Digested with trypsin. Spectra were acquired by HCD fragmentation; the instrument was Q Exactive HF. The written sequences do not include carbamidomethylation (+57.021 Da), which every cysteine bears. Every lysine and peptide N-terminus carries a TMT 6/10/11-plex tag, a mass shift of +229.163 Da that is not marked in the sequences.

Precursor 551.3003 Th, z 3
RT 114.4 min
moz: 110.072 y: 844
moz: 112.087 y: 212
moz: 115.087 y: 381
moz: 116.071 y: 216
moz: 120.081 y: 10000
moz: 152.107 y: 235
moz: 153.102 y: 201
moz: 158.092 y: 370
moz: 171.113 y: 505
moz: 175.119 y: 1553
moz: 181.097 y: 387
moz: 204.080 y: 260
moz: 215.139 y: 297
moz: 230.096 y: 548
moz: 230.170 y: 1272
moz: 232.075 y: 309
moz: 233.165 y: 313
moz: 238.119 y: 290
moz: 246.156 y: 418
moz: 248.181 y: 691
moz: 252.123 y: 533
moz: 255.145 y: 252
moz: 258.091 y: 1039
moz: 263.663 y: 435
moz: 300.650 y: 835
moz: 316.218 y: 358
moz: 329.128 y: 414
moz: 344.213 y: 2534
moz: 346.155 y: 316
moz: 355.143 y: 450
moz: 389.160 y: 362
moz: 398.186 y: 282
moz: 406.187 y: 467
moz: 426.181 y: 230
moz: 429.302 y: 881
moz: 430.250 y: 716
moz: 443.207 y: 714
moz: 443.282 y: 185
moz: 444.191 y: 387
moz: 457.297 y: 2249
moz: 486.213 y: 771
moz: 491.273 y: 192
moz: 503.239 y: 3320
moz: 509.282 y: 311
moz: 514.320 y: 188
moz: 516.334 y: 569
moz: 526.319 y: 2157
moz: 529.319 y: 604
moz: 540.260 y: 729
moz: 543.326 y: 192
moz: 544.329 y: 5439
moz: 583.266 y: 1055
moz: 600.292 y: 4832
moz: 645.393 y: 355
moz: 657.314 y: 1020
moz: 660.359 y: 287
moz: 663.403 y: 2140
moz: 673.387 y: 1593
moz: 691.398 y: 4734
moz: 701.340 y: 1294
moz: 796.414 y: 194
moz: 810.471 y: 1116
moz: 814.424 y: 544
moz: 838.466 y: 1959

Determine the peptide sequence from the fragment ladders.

For the precursor at m/z 551.3003 in charge state 3+, the neutral mass is 1650.879 Da.

Series: y; read from: C-terminus; start: water plus a proton (19.018):
y1 175.119: +156.101 = R
y2 246.156: +71.037 = A
y3 406.187: +160.031 = C(+57.02)
y4 503.239: +97.052 = P
y5 600.292: +97.053 = P
y6 701.340: +101.048 = T
y7 814.424: +113.084 = L/I
From the final y ion to the whole peptide (MH+): 837.46 = a gap that this step does not resolve

Stepping through the b ions from the N-terminus, beginning from a proton (1.007):
b1 344.213: +343.206 = N with the terminal +229.16
b2 457.297: +113.084 = L/I
b3 544.329: +87.032 = S
b4 691.398: +147.069 = F
b5 838.466: +147.068 = F

Match: NLSFFLTPPCAR, calculated mass 1650.875 Da. The mass differences alone cannot distinguish L from I.

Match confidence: confident, 99%
Interpreted peaks: [(175.12, "y1"), (246.16, "y2"), (406.19, "y3"), (503.24, "y4"), (252.12, "y4(2+)"), (600.29, "y5"), (300.65, "y5(2+)"), (701.34, "y6"), (814.42, "y7"), (344.21, "b1"), (457.30, "b2"), (544.33, "b3"), (691.40, "b4"), (838.47, "b5"), (158.09, "y1-17"), (389.16, "y3-17"), (486.21, "y4-17"), (583.27, "y5-17"), (796.41, "y7-18"), (526.32, "b3-18"), (673.39, "b4-18"), (316.22, "a1"), (429.30, "a2"), (516.33, "a3"), (663.40, "a4"), (810.47, "a5"), (204.08, "internal-CA-28"), (215.14, "internal-LT"), (230.10, "internal-PC-28"), (232.08, "internal-CA"), (258.09, "internal-PC"), (329.13, "internal-PCA"), (355.14, "internal-PPC"), (426.18, "internal-PPCA"), (112.09, "R-17 immonium"), (120.08, "F immonium"), (230.17, "intact tag")]